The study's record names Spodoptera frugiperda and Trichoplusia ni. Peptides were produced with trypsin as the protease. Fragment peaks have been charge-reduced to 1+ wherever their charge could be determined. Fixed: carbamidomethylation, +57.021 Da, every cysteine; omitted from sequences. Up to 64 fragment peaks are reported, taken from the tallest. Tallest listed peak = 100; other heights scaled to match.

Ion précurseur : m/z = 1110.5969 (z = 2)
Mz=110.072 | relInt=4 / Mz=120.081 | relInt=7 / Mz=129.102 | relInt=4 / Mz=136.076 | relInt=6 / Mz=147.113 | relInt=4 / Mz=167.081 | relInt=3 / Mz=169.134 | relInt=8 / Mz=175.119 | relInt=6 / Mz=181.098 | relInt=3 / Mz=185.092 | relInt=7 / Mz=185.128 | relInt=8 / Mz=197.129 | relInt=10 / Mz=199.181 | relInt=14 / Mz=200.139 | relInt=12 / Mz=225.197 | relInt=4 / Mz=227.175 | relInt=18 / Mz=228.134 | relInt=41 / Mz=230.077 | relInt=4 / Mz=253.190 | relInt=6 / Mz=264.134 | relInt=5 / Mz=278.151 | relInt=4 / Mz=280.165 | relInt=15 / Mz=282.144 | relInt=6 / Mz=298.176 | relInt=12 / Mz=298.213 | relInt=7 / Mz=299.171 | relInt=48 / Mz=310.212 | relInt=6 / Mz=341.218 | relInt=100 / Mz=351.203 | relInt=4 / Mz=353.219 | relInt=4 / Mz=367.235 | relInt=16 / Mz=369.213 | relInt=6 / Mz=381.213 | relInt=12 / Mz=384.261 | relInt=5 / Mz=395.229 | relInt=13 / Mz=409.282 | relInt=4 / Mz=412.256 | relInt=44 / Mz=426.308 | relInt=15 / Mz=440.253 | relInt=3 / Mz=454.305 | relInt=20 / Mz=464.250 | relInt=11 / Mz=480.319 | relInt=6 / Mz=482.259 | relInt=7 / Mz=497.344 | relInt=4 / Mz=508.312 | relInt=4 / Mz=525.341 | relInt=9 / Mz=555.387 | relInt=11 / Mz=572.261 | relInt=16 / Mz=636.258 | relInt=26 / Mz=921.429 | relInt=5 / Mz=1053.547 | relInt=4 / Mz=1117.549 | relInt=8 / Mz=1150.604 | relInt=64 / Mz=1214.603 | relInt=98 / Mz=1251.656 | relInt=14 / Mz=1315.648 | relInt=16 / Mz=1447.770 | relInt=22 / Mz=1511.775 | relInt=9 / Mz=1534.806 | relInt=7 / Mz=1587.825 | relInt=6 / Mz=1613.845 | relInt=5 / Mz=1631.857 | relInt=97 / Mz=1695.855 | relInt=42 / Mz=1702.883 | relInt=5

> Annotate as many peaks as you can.
175.12  y1
636.26  y5
921.43  y8
1117.55  y10
1214.60  y11
1315.65  y12
1511.78  y14
1695.86  y16
227.18  b2
341.22  b3
454.31  b4
525.34  b5
572.26  y5-CH4SO
1053.55  y10-CH4SO
1150.60  y11-CH4SO
1251.66  y12-CH4SO
1447.77  y14-CH4SO
1534.81  y15-CH4SO
1631.86  y16-CH4SO
508.31  b5-NH3
199.18  a2
426.31  a4
497.34  a5
264.13  internal-PSP-H2O
280.17  internal-PVT-H2O
282.14  internal-PSP
298.18  internal-PVT
299.17  internal-NLA
369.21  internal-LAPS
381.21  internal-PSPV
395.23  internal-PVTP
412.26  internal-INLA
482.26  internal-PSPVT

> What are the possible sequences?
#1 IINLAPSPVTPPVATLPGM[+15.9949]CR (prob. 0.99)

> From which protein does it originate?
Phosphatidylinositol-4,5-bisphosphate 4-phosphatase (LOC118281742, A0A2H1VUJ5, Spodoptera frugiperda), residues 110 to 130.

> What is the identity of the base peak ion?
m/z 341.218: b3, the first 3 residues (IIN), charge 1+.

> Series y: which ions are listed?
y1, y5, y8, y10, y11, y12, y14 and y16.

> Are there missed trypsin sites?
None present.